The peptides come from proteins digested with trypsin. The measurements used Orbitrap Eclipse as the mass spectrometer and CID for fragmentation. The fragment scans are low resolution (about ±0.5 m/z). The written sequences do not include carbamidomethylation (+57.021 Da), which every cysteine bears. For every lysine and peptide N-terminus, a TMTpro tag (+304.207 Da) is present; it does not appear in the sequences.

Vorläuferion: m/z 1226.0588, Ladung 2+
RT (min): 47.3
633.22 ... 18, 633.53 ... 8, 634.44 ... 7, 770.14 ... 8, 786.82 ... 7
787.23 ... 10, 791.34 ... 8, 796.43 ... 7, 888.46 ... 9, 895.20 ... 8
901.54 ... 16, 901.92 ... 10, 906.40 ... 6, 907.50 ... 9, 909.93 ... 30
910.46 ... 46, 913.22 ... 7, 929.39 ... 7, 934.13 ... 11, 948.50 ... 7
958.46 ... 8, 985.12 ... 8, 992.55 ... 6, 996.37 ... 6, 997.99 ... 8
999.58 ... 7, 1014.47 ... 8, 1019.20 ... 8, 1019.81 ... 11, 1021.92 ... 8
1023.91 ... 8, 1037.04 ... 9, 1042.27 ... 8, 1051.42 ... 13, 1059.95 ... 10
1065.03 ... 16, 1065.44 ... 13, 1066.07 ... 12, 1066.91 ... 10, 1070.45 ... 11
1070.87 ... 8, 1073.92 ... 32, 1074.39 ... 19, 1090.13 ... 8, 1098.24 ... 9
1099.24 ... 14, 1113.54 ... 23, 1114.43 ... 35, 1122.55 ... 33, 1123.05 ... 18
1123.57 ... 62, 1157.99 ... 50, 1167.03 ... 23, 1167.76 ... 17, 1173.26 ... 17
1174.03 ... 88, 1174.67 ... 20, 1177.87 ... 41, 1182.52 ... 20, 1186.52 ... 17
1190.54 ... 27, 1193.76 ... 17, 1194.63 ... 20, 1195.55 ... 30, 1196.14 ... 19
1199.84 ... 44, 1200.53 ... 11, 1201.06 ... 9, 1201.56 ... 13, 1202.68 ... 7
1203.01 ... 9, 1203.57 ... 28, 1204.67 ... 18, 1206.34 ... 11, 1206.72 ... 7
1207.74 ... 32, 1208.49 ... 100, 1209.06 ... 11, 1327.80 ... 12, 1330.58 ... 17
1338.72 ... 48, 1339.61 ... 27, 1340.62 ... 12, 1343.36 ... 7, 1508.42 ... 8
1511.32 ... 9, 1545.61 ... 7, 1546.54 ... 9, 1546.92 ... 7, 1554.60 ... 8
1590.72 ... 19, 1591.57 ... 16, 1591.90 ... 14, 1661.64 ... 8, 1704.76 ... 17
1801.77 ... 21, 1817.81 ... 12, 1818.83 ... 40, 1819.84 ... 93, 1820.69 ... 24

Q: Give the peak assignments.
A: y6+ 633.22, y10+ 1113.54, y14+ 1545.61, b4+ 791.34, b5+ 906.40, b7+ 1122.55, b9+ 1338.72, b11+ 1590.72, b13+ 1818.83, b13++ 909.93, b5-H2O+ 888.46, b8-NH3+ 1206.72, b13-NH3+ 1801.77, a8+ 1195.55, b9+ isotope 1339.61, b11+ isotope 1591.57

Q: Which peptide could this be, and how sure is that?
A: NTDRDTDTDHDIDPTEVST [high, 99%]

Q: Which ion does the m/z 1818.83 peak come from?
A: Peak m/z 1818.83 -> b13+: the first 13 residues (NTDRDTDTDHDID), charge 1+.

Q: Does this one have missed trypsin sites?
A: Uncut after R4; total 1.